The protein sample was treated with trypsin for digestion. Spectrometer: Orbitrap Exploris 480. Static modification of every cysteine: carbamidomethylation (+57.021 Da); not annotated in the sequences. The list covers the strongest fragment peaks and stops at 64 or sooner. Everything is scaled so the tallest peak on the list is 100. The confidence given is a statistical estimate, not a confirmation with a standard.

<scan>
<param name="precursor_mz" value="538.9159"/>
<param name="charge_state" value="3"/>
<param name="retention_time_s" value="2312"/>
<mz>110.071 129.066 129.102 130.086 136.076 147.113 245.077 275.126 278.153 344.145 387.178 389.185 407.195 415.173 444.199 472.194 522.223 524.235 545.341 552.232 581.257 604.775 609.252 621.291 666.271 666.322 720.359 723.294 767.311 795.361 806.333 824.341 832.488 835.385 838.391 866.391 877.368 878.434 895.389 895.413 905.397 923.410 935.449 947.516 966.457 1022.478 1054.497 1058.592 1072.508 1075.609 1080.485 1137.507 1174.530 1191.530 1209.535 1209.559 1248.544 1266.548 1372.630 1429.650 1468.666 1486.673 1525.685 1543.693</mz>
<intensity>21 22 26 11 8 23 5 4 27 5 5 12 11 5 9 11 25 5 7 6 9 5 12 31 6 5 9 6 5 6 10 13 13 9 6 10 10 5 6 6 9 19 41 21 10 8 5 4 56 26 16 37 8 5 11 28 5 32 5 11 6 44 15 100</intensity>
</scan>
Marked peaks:
* 147.113 = y1
* 278.153 = y2
* 407.195 = y3
* 522.223 = y4
* 621.291 = y5
* 720.359 = y6
* 878.434 = y8
* 935.449 = y9
* 1072.508 = y10
* 1209.559 = y11
* 1372.630 = y12
* 1429.650 = y13
* 1486.673 = y14
* 1543.693 = y15
* 129.066 = b2
* 604.775 = b13(2+)
* 129.102 = y1-H2O
* 130.086 = y1-NH3
* 389.185 = y3-H2O
* 1054.497 = y10-H2O
* 1468.666 = y14-H2O
* 1525.685 = y15-H2O
* 877.368 = b10-H2O
* 245.077 = int DE
* 275.126 = int HH
* 344.145 = int VDE
* 415.173 = int GGYH
* 110.071 = immonium H
* 136.076 = immonium Y
Top hit: AGGGYHHGGTVVDEMK - firm, 99%
Theoretical neutral mass: 1613.7256 Da; Precursor error: +0.1 ppm; Share of listed intensity explained: 61%; Backbone bonds with an ion: 14 of 15; Measured neutral mass: 1613.726 Da